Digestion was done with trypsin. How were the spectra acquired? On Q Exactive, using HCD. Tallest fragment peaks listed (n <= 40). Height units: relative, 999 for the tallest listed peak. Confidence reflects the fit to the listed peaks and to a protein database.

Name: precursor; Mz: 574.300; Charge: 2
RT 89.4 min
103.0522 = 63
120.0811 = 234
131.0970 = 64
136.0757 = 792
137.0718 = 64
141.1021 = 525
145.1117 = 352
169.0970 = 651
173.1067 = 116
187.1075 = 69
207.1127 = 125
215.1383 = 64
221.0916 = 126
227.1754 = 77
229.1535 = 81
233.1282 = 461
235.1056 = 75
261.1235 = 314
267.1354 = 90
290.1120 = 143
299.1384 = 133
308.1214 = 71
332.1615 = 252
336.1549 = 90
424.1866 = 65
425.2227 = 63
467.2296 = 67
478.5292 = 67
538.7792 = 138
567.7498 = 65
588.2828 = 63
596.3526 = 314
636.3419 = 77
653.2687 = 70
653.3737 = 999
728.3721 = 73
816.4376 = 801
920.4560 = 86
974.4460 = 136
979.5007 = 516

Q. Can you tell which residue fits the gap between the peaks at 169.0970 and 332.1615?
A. The gap comes to 163.0645. The residue that fits is tyrosine (Y), residue mass 163.0633.

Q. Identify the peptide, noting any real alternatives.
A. APYYGPNRPL
Confidence in the match: 99%

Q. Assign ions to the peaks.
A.
* 136.0757 = immonium Y
* 141.1021 = a2
* 169.0970 = b2
* 221.0916 = internal-YG
* 229.1535 = y2
* 233.1282 = internal-PY-CO
* 261.1235 = internal-PY
* 332.1615 = b3
* 424.1866 = internal-PYY
* 425.2227 = internal-GPNR
* 538.7792 = y9^2
* 596.3526 = y5
* 636.3419 = y6-NH3
* 653.3737 = y6
* 816.4376 = y7
* 979.5007 = y8

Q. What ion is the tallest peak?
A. The signal at m/z 653.3737 is annotated y6: the last 6 residues (GPNRPL), charge 1+.

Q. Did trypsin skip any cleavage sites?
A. There are none.

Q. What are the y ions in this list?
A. y2, y5, y6, y7, y8 and y9.

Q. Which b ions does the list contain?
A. b2 and b3.